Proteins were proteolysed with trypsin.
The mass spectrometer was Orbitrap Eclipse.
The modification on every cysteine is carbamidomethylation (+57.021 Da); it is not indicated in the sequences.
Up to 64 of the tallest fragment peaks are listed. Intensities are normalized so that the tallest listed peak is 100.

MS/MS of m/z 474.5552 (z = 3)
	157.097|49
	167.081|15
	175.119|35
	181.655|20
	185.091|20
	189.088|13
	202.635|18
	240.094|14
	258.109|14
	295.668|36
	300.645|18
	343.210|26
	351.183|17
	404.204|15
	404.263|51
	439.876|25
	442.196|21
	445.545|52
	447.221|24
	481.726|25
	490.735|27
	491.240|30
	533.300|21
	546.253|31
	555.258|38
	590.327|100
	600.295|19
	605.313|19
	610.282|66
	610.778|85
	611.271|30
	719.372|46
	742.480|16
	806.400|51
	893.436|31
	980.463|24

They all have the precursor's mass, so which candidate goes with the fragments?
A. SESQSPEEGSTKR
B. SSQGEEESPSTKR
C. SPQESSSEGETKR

Option C.

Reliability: near certain, 99%
Peak labels:
mz,ion
175.119,y1
404.263,y3
202.635,y3^2+
533.300,y4
590.327,y5
295.668,y5^2+
719.372,y6
806.400,y7
893.436,y8
447.221,y8^2+
980.463,y9
490.735,y9^2+
555.258,y10^2+
445.545,y12^3+
185.091,b2
442.196,b4
351.183,y6-H2O^2+
481.726,y9-H2O^2+
546.253,y10-H2O^2+
610.282,y11-H2O^2+
610.778,y11-NH3^2+
167.081,b2-H2O
157.097,a2
258.109,internal QE
491.240,y9^2+ isotope